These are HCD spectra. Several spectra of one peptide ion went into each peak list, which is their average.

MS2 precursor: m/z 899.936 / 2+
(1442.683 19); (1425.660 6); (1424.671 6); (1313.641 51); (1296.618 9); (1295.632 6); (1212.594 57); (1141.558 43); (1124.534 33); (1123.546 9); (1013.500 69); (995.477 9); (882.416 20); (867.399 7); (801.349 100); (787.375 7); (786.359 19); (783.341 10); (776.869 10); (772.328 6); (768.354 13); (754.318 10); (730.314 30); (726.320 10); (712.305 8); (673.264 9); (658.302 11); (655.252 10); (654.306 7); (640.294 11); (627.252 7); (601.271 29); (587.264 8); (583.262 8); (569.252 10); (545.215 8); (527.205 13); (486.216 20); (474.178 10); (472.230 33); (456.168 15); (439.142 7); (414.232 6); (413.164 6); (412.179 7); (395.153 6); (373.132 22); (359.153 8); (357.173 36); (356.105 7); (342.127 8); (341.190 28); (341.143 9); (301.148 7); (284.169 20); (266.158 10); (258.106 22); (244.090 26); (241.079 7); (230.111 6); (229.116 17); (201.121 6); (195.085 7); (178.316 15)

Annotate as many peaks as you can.
284.169 y2 +HK
341.190 y3 +G
472.230 y4 +M
601.271 y5 +E
730.314 y6 +E
801.349 y7 +A
1013.500 y9 +LV
1141.558 y10 +Q
1212.594 y11 +A
1313.641 y12 +T
1442.683 y13 +E
229.116 b2 +ID
357.173 b3 +Q
486.216 b4 +E
587.264 b5 +T
658.302 b6 +A
786.359 b7 +Q
266.158 y2-H2O
583.262 y5-H2O
712.305 y6-H2O
783.341 y7-H2O
1123.546 y10-H2O
1124.534 y10-NH3
1295.632 y12-H2O
1296.618 y12-NH3
1424.671 y13-H2O
1425.660 y13-NH3
776.869 y14-H2O^2
569.252 b5-H2O
640.294 b6-H2O
882.416 b8-NH3
201.121 a2
195.085 int. GH
230.111 int. QE-CO
244.090 int. DQ
258.106 int. QE
301.148 int. TAQ
341.143 int. QET-H2O
359.153 int. QET
373.132 int. DQE
414.232 int. TAQL
474.178 int. DQET
787.375 b7 iso1

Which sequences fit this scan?
IDQETAQLVAEEMGHK [almost certain]